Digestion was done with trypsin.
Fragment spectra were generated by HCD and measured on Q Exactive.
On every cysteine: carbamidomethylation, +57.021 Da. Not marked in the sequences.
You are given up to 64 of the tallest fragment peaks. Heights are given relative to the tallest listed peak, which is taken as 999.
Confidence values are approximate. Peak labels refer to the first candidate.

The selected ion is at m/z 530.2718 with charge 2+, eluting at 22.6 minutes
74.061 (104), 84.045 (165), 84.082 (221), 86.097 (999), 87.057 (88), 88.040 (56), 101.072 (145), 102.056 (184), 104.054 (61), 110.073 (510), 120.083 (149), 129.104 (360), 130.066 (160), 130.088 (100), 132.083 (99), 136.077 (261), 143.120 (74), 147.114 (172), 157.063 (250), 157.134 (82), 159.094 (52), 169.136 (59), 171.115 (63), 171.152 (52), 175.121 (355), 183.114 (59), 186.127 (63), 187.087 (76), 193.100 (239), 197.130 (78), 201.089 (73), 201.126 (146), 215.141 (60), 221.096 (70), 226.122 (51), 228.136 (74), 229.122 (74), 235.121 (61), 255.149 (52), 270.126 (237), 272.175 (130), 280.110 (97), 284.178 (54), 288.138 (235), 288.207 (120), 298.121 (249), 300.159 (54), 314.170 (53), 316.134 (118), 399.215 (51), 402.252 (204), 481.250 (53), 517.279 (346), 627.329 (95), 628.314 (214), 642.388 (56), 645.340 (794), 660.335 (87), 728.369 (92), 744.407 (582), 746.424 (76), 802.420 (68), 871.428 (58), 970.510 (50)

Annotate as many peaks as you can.
84.045 immonium E-H2O; 86.097 immonium L/I; 87.057 immonium N; 88.040 immonium D; 101.072 immonium Q; 102.056 a1; 159.094 immonium W; 175.121 y1; 228.136 internal VQ; 288.138 a2; 288.207 y2; 298.121 b2-H2O; 314.170 y5-H2O++; 316.134 b2; 402.252 y3; 517.279 y4; 627.329 y5-H2O; 628.314 y5-NH3; 645.340 y5; 744.407 y6

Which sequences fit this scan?
#1 EWVQDNIR, probability 0.99

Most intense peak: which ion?
Peak at m/z 86.097, assigned immonium L/I: the immonium ion of leucine or isoleucine.

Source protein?
Pre-mRNA-processing factor 6 (PRPF6, O94906), residues 685 to 692.